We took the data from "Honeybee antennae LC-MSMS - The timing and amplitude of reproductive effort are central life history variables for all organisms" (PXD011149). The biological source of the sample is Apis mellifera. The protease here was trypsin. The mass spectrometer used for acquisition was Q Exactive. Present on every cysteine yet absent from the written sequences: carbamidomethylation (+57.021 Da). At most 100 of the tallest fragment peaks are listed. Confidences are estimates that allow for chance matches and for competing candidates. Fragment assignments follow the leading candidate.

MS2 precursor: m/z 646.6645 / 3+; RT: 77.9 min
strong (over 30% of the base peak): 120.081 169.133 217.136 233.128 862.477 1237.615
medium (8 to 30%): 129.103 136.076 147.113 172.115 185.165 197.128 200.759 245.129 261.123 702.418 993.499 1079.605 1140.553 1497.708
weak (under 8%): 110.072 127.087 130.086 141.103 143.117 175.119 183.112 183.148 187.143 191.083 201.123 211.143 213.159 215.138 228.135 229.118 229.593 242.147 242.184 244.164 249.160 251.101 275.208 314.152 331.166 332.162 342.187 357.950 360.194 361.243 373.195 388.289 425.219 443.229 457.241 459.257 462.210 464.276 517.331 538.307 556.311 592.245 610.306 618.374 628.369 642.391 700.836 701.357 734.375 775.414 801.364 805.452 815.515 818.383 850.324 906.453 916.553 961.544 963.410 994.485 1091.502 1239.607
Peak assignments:
- y1 +K, 147.113
- y2 +K, 275.208
- y3 +L, 388.289
- y4 +E, 517.331
- y6 +EE, 775.414
- y7 +M, 906.453
- y8 +S, 993.499
- y9 +F, 1140.553
- y10 +P, 1237.615
- y11^2 +Y, 700.836
- y12 +P, 1497.708
- b2 +MI, 245.129
- b3 +P, 342.187
- b5 +VP, 538.307
- b6 +Y, 701.357
- y1-18, 129.103
- y1-17, 130.086
- y5-18, 628.369
- y10-18^2, 610.306
- a2, 217.136
- int PV-28, 169.133
- int IP-28, 183.148
- int PV, 197.128
- int IP, 211.143
- int PY-28, 233.128
- int LK, 242.184
- int PY, 261.123
- int PVPY, 457.241
- F immonium, 120.081
- Y immonium, 136.076
Top candidate: MIPVPYPFSMEEELKK
Certainty: very strong, 99%
Alternatives: none close
Mods: none | Monoisotopic mass: 1936.9678 Da | Bond coverage: 13 of 15 | Order not fixed by the main ion series: M1-I2